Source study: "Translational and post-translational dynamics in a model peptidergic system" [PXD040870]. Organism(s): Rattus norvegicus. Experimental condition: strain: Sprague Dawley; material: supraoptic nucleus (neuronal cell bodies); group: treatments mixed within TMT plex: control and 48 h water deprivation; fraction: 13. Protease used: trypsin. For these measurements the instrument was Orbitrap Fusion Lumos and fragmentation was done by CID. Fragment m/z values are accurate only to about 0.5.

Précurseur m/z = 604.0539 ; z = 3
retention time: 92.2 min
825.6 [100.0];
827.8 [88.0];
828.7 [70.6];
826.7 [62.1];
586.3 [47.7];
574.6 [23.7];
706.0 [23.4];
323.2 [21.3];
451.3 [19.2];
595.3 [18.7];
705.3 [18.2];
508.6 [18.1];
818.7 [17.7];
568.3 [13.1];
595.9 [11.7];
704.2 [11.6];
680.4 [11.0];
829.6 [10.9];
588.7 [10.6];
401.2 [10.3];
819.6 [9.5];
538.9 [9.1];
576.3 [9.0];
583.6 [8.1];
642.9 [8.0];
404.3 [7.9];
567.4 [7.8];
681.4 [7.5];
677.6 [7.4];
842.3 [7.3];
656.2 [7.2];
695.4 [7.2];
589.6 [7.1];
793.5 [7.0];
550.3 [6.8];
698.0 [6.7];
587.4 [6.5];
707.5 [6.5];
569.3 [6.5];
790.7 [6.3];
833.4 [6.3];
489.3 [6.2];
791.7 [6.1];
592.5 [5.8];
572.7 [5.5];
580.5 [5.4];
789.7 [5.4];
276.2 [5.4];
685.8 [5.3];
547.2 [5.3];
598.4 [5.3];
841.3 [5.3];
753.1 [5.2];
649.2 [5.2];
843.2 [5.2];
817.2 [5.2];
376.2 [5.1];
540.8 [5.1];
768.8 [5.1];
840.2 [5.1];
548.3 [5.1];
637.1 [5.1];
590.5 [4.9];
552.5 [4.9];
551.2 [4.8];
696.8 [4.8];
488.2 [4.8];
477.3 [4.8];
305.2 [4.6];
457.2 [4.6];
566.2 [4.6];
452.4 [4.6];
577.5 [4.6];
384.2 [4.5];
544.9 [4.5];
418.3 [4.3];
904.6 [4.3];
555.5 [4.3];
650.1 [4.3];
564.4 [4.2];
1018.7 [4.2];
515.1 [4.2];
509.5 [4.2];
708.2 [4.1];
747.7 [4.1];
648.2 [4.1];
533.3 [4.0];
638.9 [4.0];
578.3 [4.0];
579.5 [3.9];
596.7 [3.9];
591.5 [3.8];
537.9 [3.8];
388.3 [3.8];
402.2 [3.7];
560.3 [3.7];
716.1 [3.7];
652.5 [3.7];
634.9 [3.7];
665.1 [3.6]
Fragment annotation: y3 +PER = 401.2; y5 +AK[+304.2071] = 904.6; y9^2 = 704.2; b1 +[+304.2071]-V = 404.3; b2 +Y = 567.4; b3 +I = 680.4; b4 +I = 793.5; b7^2 +LAK[+304.2071] = 705.3; b9^2 +PE = 818.7; y3 M+1 = 402.2
Potential peptides:
1. [+304.2071]-VYIILAK[+304.2071]PER - 90%
Modified residues: a TMTpro tag on the N-terminus and a TMTpro tag on K7
Chemical formula: C73[13C]14H146N16[15N]4O20
Theoretical neutral mass: 1809.1373 Da
Explained intensity: 10%
Bond coverage: 7 of 9
Source protein: Metabotropic glutamate receptor 5 (Grm5, P31424)
Location: 821-830
Neutral mass: 1809.140 Da
Residues whose order the peaks leave open: A6-K7, P8-E9